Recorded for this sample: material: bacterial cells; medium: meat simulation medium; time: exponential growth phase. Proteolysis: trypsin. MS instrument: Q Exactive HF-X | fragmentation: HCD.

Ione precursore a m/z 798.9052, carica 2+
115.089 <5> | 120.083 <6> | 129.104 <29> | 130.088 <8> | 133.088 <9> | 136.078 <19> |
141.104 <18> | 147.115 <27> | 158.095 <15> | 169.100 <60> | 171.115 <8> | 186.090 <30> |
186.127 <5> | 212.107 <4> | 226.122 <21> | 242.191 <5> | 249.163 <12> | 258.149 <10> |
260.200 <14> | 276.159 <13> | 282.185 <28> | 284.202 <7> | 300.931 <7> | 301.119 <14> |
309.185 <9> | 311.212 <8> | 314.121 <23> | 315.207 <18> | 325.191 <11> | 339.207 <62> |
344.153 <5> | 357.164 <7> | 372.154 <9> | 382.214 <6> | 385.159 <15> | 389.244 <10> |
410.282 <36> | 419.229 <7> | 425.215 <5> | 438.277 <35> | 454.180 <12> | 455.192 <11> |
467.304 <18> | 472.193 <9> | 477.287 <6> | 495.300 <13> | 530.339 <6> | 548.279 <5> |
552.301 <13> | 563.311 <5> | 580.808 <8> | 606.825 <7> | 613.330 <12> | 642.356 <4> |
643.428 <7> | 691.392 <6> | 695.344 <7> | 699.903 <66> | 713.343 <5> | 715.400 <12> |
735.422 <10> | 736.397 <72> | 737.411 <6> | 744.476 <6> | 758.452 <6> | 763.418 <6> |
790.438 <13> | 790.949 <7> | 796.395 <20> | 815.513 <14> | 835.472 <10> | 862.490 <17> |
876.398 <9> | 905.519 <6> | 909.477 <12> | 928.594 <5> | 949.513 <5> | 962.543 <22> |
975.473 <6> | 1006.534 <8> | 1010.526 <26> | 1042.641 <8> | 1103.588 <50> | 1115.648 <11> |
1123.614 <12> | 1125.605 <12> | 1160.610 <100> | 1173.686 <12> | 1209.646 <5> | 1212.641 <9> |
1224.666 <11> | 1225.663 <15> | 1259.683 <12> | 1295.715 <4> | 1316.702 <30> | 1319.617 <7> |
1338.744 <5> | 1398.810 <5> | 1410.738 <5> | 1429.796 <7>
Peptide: [Glu->pyro-Glu]-EMAASYGFDISKPAK [low, 40%]
Explained peaks: 147.115 y1, 315.207 y3, 530.339 y5, 643.428 y6, 758.452 y7, 905.519 y8, 962.543 y9, 1125.605 y10, 563.311 y10^2, 1212.641 y11, 606.825 y11^2, 314.121 b3, 385.159 b4, 472.193 b5, 129.104 y1-H2O, 130.088 y1-NH3, 454.180 b5-H2O, 357.164 a4, 120.083 F immonium, 136.078 Y immonium